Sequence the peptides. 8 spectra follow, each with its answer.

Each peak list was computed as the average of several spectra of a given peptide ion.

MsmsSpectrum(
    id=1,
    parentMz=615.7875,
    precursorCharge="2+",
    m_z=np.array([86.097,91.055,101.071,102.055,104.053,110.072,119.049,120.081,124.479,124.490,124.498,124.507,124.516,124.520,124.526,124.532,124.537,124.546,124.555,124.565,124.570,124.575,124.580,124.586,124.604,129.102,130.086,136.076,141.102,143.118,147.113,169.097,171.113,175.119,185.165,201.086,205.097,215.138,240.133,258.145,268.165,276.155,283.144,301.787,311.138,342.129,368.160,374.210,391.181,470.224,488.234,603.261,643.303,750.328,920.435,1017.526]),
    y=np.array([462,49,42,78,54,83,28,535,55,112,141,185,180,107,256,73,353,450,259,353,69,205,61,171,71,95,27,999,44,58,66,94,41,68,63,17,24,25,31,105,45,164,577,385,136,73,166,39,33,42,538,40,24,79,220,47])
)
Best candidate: YFGLFDPDEK (0.99)
Theoretical neutral mass: 1229.5605 Da
Share of listed intensity explained: 52%
Identified fragments: y1 147.113 | y2 276.155 | y3 391.181 | y4 488.234 | y5 603.261 | y6 750.328 | y8 920.435 | b2 311.138 | b3 368.160 | y1-H2O 129.102 | y1-NH3 130.086 | y2-H2O 258.145 | y4-H2O 470.224 | a2 283.144 | internal-GL-CO 143.118 | internal-GL 171.113 | internal-FG 205.097 | internal-PDE 342.129 | immonium L/I 86.097 | immonium E 102.055 | immonium F 120.081 | immonium Y 136.076

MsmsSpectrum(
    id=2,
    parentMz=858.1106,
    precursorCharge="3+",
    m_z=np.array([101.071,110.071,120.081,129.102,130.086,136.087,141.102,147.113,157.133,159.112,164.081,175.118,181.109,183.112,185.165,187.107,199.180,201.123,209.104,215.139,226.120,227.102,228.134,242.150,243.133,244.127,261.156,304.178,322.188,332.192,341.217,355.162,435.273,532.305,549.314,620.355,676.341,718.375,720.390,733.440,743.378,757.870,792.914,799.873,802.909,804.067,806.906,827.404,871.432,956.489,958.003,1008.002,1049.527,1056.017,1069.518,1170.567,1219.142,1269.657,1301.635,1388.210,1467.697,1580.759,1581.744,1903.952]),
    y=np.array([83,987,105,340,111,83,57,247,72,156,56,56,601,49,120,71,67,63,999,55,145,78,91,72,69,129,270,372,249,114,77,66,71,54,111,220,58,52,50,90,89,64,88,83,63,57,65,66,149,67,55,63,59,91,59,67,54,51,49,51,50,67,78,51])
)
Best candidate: HALLNAILQPEQFVEIGESLANK and a potassium ion in place of a proton (+37.956 Da), position not fixed by the fragments (0.99)
Identified fragments: y1 147.113 | y2 261.156 | y3 332.192 | y5 532.305 | y7 718.375 | y14 2+ 799.873 | y19 2+ 1069.518 | b2 209.104 | b3 322.188 | b4 435.273 | b5 549.314 | b6 620.355 | b7 733.440 | b14 2+ 806.906 | b15 2+ 871.432 | b17 2+ 956.489 | y1-H2O 129.102 | y1-NH3 130.086 | y2-NH3 244.127 | y14-H2O 1580.759 | y14-NH3 1581.744 | b3-H2O 304.178 | b19-NH3 2+ 1056.017 | a2 181.109 | internal-SL-H2O 183.112 | internal-SL 201.123 | internal-EI-CO 215.139 | internal-QP 226.120 | internal-LN 228.134 | internal-LQ 242.150 | internal-EI 243.133 | internal-LLN 341.217 | immonium Q 101.071 | immonium H 110.071 | immonium F 120.081

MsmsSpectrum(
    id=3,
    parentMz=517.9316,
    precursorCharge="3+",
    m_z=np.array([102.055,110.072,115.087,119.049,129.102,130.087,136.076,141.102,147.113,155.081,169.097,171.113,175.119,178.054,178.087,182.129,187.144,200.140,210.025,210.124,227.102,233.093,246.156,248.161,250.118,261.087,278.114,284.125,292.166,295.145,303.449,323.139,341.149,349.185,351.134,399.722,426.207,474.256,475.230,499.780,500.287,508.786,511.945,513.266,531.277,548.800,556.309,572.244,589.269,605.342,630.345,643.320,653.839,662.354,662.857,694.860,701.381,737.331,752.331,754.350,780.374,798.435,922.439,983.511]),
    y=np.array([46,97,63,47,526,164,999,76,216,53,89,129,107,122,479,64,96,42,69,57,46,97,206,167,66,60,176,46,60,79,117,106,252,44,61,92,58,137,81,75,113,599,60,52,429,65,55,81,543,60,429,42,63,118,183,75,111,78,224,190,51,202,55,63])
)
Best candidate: YNYKGQPAVGPETK (0.99)
Theoretical neutral mass: 1550.7729 Da
Share of listed intensity explained: 52%
Identified fragments: y1 147.113 | y2 248.161 | y4 474.256 | y5 531.277 | y6 630.345 | y7 701.381 | y8 798.435 | y8 2+ 399.722 | y10 983.511 | y11 2+ 556.309 | y13 2+ 694.860 | b2 278.114 | b6 754.350 | b7 2+ 426.207 | b8 922.439 | y1-H2O 129.102 | y1-NH3 130.087 | y5-H2O 513.266 | b2-NH3 261.087 | b6-NH3 737.331 | a2 250.118 | internal-PA-CO 141.102 | internal-GP 155.081 | internal-PA 169.097 | internal-AV 171.113 | internal-PE 227.102 | internal-GPE 284.125 | internal-YK 292.166 | internal-YKG 349.185 | immonium E 102.055 | immonium Y 136.076

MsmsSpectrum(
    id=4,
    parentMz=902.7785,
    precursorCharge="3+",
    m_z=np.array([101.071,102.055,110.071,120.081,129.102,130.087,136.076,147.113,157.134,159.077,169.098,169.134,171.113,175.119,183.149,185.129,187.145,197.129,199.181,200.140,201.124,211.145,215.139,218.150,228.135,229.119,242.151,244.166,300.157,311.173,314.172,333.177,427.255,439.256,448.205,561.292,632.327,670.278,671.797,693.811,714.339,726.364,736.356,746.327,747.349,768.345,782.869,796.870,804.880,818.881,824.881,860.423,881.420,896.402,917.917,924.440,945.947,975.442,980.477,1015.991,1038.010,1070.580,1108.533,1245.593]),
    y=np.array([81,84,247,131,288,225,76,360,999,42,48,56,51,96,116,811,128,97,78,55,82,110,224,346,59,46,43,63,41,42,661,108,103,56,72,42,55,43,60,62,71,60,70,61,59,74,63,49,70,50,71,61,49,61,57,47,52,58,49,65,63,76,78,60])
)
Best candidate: AIELLGTMQGGYNIHPLIDALDDAK + a potassium ion in place of a proton (+37.956 Da) (site open) (0.90)
Identified fragments: y1 147.113 | y2 218.150 | y3 333.177 | y4 448.205 | y5 561.292 | y6 632.327 | y10 1108.533 | y11 1245.593 | b2 185.129 | b3 314.172 | b4 427.255 | b19 2+ 1038.010 | y1-H2O 129.102 | y1-NH3 130.087 | y2-H2O 200.140 | y2-NH3 201.124 | a2 157.134 | internal-GT 159.077 | internal-LG 171.113 | internal-PL-CO 183.149 | internal-PL 211.145 | internal-NI 228.135 | internal-LD 229.119 | internal-ALD 300.157 | immonium Q 101.071 | immonium E 102.055 | immonium H 110.071 | immonium Y 136.076

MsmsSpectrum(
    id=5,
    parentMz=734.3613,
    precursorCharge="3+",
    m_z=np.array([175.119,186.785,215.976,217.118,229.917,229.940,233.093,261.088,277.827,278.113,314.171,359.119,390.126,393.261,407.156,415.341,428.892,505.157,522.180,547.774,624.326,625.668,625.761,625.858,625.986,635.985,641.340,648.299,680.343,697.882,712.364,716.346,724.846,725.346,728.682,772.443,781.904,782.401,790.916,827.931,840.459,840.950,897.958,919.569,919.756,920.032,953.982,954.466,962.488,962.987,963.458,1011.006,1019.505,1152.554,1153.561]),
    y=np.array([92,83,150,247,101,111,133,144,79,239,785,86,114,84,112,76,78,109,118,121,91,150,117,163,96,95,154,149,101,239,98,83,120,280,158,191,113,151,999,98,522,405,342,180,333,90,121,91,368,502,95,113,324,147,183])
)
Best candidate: YNEDVGELHRTDANGNRIK (0.90)
Theoretical neutral mass: 2200.0621 Da
Share of listed intensity explained: 52%
Identified fragments: y7 772.443 | y11 2+ 641.340 | y12 2+ 697.882 | y14 2+ 790.916 | y15 2+ 840.459 | y16 2+ 897.958 | y17 2+ 962.488 | y18 2+ 1019.505 | b2 278.113 | b3 407.156 | b4 522.180 | y14-H2O 2+ 781.904 | y14-NH3 2+ 782.401 | y17-NH3 2+ 953.982 | b2-NH3 261.088 | b3-NH3 390.126 | b4-NH3 505.157 | p-NH3 3+ 728.682 | internal-NED 359.119 | y15 2+ 13C 840.950 | y17 2+ 13C 962.987

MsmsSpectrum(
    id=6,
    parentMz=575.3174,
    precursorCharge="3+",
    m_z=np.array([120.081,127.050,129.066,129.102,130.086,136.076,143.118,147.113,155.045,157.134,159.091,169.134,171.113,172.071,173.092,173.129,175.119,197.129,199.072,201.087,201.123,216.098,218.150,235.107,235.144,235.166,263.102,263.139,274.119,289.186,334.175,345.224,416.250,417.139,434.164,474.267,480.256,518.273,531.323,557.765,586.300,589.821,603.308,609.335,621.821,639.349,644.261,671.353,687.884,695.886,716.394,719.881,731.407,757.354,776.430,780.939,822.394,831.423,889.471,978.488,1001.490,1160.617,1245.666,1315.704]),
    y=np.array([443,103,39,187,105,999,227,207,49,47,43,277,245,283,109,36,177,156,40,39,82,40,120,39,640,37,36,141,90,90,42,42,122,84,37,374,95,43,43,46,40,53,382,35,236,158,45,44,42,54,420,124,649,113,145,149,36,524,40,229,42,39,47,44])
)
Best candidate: YVALQFLRN(+0.98)SEIAAK (0.95)
Theoretical neutral mass: 1722.9305 Da
Share of listed intensity explained: 47%
Identified fragments: y1 147.113 | y2 218.150 | y3 289.186 | y8 889.471 | y11 2+ 639.349 | y12 2+ 695.886 | y13 2+ 731.407 | y14 2+ 780.939 | b2 263.139 | b3 334.175 | y1-H2O 129.102 | y1-NH3 130.086 | y2-NH3 201.123 | a2 235.144 | internal-VA-CO 143.118 | internal-VA 171.113 | immonium F 120.081 | immonium Y 136.076

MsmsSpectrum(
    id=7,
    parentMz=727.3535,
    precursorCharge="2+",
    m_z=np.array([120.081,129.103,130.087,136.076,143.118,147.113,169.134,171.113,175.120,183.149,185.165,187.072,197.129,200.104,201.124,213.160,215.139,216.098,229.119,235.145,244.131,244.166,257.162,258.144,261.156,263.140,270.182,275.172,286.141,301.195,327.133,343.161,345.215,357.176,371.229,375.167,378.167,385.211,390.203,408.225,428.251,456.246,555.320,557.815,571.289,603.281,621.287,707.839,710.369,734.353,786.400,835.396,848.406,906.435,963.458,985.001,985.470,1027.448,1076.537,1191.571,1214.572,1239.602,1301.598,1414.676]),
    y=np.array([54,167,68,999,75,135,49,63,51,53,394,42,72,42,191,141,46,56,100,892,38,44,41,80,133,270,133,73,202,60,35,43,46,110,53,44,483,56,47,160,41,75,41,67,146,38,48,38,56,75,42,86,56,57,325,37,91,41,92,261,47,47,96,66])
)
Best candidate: YVDIGATYYFNK (0.99)
Theoretical neutral mass: 1452.6925 Da
Share of listed intensity explained: 68%
Identified fragments: y1 147.113 | y2 261.156 | y3 408.225 | y4 571.289 | y5 734.353 | y6 835.396 | y7 906.435 | y8 963.458 | y9 1076.537 | y10 1191.571 | b2 263.140 | b3 378.167 | y1-H2O 129.103 | y1-NH3 130.087 | y2-NH3 244.131 | a2 235.145 | internal-IG-CO 143.118 | internal-IG 171.113 | internal-DI-CO 201.124 | internal-DI 229.119 | internal-DIG 286.141 | internal-YY 327.133 | internal-DIGA 357.176 | internal-VDIG 385.211 | immonium F 120.081 | immonium Y 136.076

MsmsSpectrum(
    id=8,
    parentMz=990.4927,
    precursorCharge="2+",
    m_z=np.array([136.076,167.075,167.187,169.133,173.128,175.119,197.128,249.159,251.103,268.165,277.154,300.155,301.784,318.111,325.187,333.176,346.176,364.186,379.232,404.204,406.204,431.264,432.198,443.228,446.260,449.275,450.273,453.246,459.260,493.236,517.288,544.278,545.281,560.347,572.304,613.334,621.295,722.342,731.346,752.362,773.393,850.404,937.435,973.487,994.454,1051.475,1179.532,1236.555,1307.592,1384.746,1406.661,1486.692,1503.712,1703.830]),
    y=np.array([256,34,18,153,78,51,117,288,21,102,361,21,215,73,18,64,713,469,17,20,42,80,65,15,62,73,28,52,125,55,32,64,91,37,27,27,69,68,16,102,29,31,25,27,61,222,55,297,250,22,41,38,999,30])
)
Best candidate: YLSIPVAGQGGSQTGASGSSR (0.99)
Theoretical neutral mass: 1978.9708 Da
Share of listed intensity explained: 80%
Identified fragments: y1 175.119 | y4 406.204 | y5 493.236 | y7 621.295 | y8 722.342 | y9 850.404 | y10 937.435 | y11 994.454 | y12 1051.475 | y13 1179.532 | y14 1236.555 | y15 1307.592 | y16 1406.661 | y17 1503.712 | y17 2+ 752.362 | y19 1703.830 | b2 277.154 | b3 364.186 | y17-NH3 1486.692 | b3-H2O 346.176 | b4-H2O 459.260 | a2 249.159 | internal-PV-CO 169.133 | internal-PV 197.128 | internal-PVA 268.165 | internal-PVAG 325.187 | internal-PVAGQ 453.246 | immonium Y 136.076

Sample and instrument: Taxonomy: Escherichia coli. The data were collected using HCD fragmentation.